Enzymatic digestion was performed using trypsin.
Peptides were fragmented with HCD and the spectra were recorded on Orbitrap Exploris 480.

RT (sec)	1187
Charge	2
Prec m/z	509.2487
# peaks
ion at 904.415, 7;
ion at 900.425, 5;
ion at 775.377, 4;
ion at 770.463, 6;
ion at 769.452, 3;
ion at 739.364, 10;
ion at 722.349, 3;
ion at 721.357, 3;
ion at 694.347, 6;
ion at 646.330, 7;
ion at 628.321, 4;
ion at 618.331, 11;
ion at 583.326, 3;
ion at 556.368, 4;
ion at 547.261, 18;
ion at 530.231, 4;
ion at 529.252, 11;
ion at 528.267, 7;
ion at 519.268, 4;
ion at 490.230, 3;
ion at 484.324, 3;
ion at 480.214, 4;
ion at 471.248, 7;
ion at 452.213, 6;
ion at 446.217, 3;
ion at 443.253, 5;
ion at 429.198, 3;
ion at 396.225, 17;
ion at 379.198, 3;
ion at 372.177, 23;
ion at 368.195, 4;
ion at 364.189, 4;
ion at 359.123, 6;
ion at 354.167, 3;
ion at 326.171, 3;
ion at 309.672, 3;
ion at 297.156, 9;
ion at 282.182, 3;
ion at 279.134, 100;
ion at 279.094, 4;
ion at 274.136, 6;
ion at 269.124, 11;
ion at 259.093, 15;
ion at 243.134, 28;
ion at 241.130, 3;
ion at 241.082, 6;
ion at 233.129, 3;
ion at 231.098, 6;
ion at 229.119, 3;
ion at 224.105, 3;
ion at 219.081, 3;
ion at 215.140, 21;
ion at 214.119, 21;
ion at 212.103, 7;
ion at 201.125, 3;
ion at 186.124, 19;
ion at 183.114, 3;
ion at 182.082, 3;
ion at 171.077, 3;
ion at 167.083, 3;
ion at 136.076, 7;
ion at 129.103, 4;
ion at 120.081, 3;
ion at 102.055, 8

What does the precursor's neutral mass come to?
1016.483 Da = 2 × (m/z − 1.00728).

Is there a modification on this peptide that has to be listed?
Negative.

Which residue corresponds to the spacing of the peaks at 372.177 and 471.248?
Delta = 99.071; match: valine (V) (residue mass 99.068).

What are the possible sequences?
1. LEEVGPNPY [0.99]

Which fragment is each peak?
- 102.055: imm(E)
- 136.076: imm(Y)
- 182.082: y1
- 201.125: internal EV-28
- 212.103: internal PN
- 215.140: a2
- 229.119: internal EV
- 231.098: internal EE-28
- 241.082: internal EE-18
- 243.134: b2
- 259.093: internal EE
- 269.124: internal GPN
- 279.134: y2
- 354.167: b3-18
- 368.195: internal VGPN
- 372.177: b3
- 443.253: a4
- 471.248: b4
- 490.230: y4
- 528.267: b5
- 530.231: y5-17
- 547.261: y5
- 646.330: y6
- 721.357: b7-18
- 722.349: b7-17
- 739.364: b7
- 775.377: y7
- 904.415: y8

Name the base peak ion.
The identity of the m/z 279.134 peak is y2: the last 2 residues (PY), charge 1+.

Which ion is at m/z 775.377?
That peak, m/z 775.377, is y7: the last 7 residues (EVGPNPY), charge 1+.

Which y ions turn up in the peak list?
y1, y2, y4, y5, y6, y7 and y8.

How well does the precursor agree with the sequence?
Taking 509.2480 as the calculated m/z, the error equals +1.3 ppm.